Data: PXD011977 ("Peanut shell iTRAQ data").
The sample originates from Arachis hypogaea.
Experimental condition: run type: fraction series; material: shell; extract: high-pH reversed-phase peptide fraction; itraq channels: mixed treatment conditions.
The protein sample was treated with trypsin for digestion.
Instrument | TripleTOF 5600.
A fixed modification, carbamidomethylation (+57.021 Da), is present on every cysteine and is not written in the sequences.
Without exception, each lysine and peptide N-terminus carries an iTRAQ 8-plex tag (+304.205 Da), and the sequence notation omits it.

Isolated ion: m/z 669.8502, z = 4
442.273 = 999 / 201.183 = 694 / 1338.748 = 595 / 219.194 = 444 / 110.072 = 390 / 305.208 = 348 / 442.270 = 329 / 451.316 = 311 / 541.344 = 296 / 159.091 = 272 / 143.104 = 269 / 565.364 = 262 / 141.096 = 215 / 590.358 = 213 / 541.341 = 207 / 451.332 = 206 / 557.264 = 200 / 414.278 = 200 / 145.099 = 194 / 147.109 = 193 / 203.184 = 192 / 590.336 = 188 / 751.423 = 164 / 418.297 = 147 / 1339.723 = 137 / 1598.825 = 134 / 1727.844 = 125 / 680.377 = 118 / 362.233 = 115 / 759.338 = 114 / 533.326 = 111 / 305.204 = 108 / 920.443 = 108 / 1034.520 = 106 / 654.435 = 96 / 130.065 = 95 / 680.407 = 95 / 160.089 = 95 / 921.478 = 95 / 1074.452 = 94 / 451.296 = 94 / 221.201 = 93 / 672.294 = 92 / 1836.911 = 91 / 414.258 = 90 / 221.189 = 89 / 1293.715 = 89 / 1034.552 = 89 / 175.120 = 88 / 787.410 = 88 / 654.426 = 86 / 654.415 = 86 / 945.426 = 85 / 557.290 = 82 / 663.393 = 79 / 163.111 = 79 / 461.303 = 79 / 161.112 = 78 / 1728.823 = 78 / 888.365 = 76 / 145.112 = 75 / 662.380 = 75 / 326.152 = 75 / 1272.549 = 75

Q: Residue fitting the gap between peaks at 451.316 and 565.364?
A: The distance between the peaks is 114.048, which fits the residue mass of asparagine (N), 114.043.

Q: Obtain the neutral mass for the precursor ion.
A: 2675.372 Da. Working: subtract the proton mass 1.00728 from the m/z, then multiply by 4.

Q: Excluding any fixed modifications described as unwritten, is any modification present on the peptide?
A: Yes; deamidation on N6.

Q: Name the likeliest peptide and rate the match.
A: HVLWSN[+0.9840]GREVDEPTADNK
Estimated confidence: high, 85%
Not ruled out: none in contention

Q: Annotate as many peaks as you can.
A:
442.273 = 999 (b1+) / 201.183 = 694 (?) / 1338.748 = 595 (?) / 219.194 = 444 (?) / 110.072 = 390 (imm(H)) / 305.208 = 348 (?) / 442.270 = 329 (?) / 451.316 = 311 (y1+) / 541.344 = 296 (?) / 159.091 = 272 (imm(W)) / 143.104 = 269 (?) / 565.364 = 262 (y2+) / 141.096 = 215 (?) / 590.358 = 213 (?) / 541.341 = 207 (b2+) / 451.332 = 206 (?) / 557.264 = 200 (?) / 414.278 = 200 (a1+) / 145.099 = 194 (?) / 147.109 = 193 (?) / 203.184 = 192 (?) / 590.336 = 188 (?) / 751.423 = 164 (y4+) / 418.297 = 147 (?) / 1339.723 = 137 (?) / 1598.825 = 134 (b11+) / 1727.844 = 125 (b12+) / 680.377 = 118 (y3+) / 362.233 = 115 (?) / 759.338 = 114 (?) / 533.326 = 111 (?) / 305.204 = 108 (?) / 920.443 = 108 (?) / 1034.520 = 106 (?) / 654.435 = 96 (?) / 130.065 = 95 (?) / 680.407 = 95 (?) / 160.089 = 95 (?) / 921.478 = 95 (?) / 1074.452 = 94 (?) / 451.296 = 94 (?) / 221.201 = 93 (?) / 672.294 = 92 (?) / 1836.911 = 91 (y14+) / 414.258 = 90 (?) / 221.189 = 89 (?) / 1293.715 = 89 (?) / 1034.552 = 89 (?) / 175.120 = 88 (?) / 787.410 = 88 (?) / 654.426 = 86 (b3+) / 654.415 = 86 (?) / 945.426 = 85 (?) / 557.290 = 82 (?) / 663.393 = 79 (?) / 163.111 = 79 (?) / 461.303 = 79 (?) / 161.112 = 78 (?) / 1728.823 = 78 (?) / 888.365 = 76 (?) / 145.112 = 75 (?) / 662.380 = 75 (y3-H2O+) / 326.152 = 75 (?) / 1272.549 = 75 (?)

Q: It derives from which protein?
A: Allene oxide synthase (Ahy_B03g068169, A0A445A908), residues 415 to 432.

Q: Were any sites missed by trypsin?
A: 1 in total, after R8.

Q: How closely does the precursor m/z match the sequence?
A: The m/z should be 669.8514 in theory, so the error is -1.8 ppm.